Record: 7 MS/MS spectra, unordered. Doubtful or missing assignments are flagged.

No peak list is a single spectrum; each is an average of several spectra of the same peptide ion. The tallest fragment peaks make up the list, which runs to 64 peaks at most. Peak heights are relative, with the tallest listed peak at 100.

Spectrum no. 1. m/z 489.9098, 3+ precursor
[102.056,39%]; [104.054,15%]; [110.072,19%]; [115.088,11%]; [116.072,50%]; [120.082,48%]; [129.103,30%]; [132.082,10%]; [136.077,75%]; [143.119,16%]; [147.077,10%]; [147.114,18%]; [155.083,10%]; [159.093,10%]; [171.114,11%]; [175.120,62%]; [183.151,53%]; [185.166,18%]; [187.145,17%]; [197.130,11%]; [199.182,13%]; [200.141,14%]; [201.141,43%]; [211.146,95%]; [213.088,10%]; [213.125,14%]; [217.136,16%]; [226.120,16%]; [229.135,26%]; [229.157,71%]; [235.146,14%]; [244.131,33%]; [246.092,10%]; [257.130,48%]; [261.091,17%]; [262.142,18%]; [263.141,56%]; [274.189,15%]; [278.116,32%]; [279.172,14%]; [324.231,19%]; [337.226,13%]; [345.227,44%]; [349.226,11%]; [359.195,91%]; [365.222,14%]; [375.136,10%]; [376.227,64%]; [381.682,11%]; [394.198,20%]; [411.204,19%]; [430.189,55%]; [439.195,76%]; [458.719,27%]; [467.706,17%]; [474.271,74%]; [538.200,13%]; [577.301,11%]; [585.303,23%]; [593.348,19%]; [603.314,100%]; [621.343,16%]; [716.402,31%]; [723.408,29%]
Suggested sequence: YNMELTLEEAVR, very high, 99%
Calculated mass: 1466.7075 Da
Explained intensity: 29%
Backbone bonds with an ion: 8 of 11
Fragment ions: y5 603.314 | Imm-Y 136.077 | y4 474.271 | y1 175.120 | y3 345.227 | Imm-E 102.056 | b2 278.116 | y6 716.402 | y5-H2O 585.303 | b2-NH3 261.091 | y2 274.189 | Imm-M 104.054 | b4 538.200 | int. NME 375.136

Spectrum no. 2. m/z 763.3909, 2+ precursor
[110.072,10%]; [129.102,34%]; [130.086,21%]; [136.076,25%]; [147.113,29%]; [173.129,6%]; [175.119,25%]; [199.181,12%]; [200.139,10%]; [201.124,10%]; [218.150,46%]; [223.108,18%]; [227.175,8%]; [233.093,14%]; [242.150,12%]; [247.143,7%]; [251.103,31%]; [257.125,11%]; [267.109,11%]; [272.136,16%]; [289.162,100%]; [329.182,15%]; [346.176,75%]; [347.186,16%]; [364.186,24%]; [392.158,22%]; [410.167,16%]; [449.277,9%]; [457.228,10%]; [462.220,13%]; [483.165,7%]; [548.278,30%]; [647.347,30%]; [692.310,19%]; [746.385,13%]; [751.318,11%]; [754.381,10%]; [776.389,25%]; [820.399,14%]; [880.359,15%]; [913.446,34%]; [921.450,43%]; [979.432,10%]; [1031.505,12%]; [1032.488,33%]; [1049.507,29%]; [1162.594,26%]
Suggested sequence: YSIIQTKTEDEAK, very high, 99%
Calculated mass: 1524.7672 Da
Explained intensity: 59%
Backbone bonds with an ion: 9 of 12
Fragment ions: b3-H2O 346.176 | y2 218.150 | y8 921.450 | y1-H2O 129.102 | y9-NH3 1032.488 | b2 251.103 | y1 147.113 | y9 1049.507 | y10 1162.594 | Imm-Y 136.076 | b3 364.186 | y1-NH3 130.086 | y6 692.310 | a2 223.108 | b3-H2O iso1 347.186 | y3-H2O 329.182 | b2-H2O 233.093 | y7 820.399 | y4 462.220 | int. II-CO 199.181 | int. IQ 242.150 | y9-H2O 1031.505 | y2-H2O 200.139 | y2-NH3 201.124 | precursor-H2O^2 754.381 | int. II 227.175

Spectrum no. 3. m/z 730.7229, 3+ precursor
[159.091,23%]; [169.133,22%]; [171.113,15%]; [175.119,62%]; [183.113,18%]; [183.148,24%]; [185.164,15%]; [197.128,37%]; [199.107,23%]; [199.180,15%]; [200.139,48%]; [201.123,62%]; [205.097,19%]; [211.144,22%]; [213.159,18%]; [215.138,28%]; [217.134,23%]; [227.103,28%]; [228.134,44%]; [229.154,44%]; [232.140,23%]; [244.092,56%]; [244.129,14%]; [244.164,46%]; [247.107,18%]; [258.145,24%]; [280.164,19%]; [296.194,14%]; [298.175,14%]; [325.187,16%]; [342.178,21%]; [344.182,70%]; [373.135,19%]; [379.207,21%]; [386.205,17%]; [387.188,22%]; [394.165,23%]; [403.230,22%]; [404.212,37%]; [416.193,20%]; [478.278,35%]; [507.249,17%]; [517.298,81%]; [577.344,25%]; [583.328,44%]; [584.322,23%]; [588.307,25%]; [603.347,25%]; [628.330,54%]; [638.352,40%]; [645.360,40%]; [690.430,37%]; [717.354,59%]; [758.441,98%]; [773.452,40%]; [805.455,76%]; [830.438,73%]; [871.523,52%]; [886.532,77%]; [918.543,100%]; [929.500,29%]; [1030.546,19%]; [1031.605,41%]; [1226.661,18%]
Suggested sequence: YTELLNLVN[Deamidated]EEILQLQEK, low, 50%; YTELLN[Deamidated]LVNEEILQLQEK, low, 40%
Too few site-determining ions to place the modification firmly.
Fragment ions for the first candidate: y6 758.441 | y4 517.298 | b7-NH3 830.438 | int. TEL 344.182 | b6-NH3 717.354 | y5-NH3 628.330 | y7 871.523 | y5 645.360 | y3 404.212 | b8-NH3 929.500 | y2-H2O 258.145 | b3 394.165 | y3-NH3 387.188 | b2-H2O 247.107 | b4 507.249 | y3-H2O 386.205

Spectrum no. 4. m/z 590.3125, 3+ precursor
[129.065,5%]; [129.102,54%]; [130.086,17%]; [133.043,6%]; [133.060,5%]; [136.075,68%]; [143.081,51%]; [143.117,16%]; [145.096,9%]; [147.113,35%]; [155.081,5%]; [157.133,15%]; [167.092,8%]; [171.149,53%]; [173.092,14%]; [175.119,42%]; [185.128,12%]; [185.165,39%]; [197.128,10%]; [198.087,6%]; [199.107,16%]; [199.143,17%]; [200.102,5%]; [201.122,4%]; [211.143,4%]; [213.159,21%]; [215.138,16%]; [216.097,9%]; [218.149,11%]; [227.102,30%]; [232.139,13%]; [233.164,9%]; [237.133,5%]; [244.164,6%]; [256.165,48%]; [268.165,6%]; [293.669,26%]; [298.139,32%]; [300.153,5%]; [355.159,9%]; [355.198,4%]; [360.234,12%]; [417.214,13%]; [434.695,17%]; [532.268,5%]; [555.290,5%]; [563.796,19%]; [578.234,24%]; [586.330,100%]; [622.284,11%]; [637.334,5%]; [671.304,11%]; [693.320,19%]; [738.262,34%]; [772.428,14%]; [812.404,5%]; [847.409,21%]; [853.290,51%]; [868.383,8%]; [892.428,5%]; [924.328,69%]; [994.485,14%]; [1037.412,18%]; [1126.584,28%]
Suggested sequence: VVPEAFPEQSVPEGKR, high, 90%
Calculated mass: 1767.9155 Da
Explained intensity: 29%
Backbone bonds with an ion: 7 of 15
Fragment ions: y5 586.330 | a2 171.149 | y1 175.119 | int. PEA 298.139 | y10 1126.584 | y5^2 293.669 | y10^2 563.796 | b2 199.143 | y7 772.428 | y3 360.234 | int. PEAFPE 671.304 | int. PEQ 355.159 | y11^2 637.334

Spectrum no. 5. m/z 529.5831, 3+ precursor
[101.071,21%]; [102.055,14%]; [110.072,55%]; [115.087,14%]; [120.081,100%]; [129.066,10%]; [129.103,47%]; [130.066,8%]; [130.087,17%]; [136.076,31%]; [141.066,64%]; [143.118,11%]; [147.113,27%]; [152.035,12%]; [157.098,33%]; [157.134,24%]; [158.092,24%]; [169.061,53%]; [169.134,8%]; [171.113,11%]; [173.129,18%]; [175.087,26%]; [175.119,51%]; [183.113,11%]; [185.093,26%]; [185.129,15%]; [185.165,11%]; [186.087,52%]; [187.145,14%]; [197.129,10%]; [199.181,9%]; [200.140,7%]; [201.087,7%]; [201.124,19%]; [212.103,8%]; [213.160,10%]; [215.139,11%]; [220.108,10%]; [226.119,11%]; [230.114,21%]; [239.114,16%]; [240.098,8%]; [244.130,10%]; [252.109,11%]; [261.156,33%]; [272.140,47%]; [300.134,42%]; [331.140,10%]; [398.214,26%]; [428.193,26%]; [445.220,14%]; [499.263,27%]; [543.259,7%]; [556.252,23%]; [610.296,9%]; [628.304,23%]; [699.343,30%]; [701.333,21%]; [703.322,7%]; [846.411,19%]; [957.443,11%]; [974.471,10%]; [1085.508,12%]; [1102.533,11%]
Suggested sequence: ANPW[Oxidation]QQFAETHNK, very high, 98%
Calculated mass: 1585.7274 Da
Explained intensity: 62%
Backbone bonds with an ion: 10 of 12
Fragment ions: Imm-F 120.081 | Imm-H 110.072 | b2-NH3 169.061 | b2 186.087 | int. PW[Oxidation]-CO 272.140 | y1-H2O 129.103 | int. PW[Oxidation] 300.134 | y2 261.156 | y6 699.343 | y4 499.263 | y1 147.113 | int. PW[Oxidation]Q 428.193 | y3 398.214 | a2 158.092 | y5 628.304 | int. PW[Oxidation]QQ 556.252 | Imm-Q 101.071 | y11^2 701.333 | y7 846.411 | y1-NH3 130.087 | int. TH 239.114 | Imm-E 102.055 | y9-NH3 1085.508 | int. HN 252.109 | y9 1102.533 | y8-NH3 957.443 | int. W[Oxidation]Q 331.140 | y8 974.471 | y2-NH3 244.130 | y5-H2O 610.296 | int. NP 212.103 | int. PW[Oxidation]QQF 703.322 | y9-NH3^2 543.259 | int. AE 201.087

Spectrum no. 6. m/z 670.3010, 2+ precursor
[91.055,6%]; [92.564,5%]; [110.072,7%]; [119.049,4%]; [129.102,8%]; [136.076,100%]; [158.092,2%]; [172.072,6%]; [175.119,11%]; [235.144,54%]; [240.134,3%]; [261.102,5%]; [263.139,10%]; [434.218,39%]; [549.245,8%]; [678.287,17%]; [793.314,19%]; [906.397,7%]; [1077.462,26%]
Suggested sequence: YVGNIDEDGVCR, very high, 99%
Calculated mass: 1338.5874 Da
Explained intensity: 76%
Backbone bonds with an ion: 5 of 11
Fragment ions: Imm-Y 136.076 | a2 235.144 | y10 1077.462 | y7 793.314 | y6 678.287 | y1 175.119 | b2 263.139 | y5 549.245 | int. GN 172.072 | y2-NH3 261.102 | y1-NH3 158.092

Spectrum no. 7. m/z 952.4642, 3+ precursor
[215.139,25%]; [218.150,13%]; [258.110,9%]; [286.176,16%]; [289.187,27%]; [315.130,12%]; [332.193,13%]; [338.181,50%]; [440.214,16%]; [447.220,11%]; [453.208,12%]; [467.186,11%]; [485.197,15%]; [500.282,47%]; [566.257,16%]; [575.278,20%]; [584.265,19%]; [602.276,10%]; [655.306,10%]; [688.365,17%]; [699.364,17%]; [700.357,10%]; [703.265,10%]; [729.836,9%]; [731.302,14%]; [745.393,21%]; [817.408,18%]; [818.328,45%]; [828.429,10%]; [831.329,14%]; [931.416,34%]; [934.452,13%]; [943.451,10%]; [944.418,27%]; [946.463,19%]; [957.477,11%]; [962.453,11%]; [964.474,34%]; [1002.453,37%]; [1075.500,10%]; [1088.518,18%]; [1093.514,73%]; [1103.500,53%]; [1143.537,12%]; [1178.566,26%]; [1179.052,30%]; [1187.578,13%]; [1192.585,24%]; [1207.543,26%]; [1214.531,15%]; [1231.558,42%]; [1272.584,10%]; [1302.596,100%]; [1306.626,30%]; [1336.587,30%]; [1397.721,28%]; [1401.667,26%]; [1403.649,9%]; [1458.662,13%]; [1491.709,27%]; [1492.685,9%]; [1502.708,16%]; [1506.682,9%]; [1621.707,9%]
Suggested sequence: YSEDHAQIKEWAPLVMEGRDPQQK, high, 90%
Calculated mass: 2854.3708 Da
Explained intensity: 21%
Backbone bonds with an ion: 9 of 23
Fragment ions: y4 500.282 | b20^2 iso1 1179.052 | y12 1397.721 | b8 944.418 | b20^2 1178.566 | precursor-H2O^3 946.463 | y9 1088.518 | y12^2 699.364 | b7 831.329 | y10 1187.578 | b12 1458.662 | y8 957.477 | y7 828.429 | b6 703.265 | b12^2 729.836

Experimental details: Sample: Escherichia coli. Ions fragmented via HCD.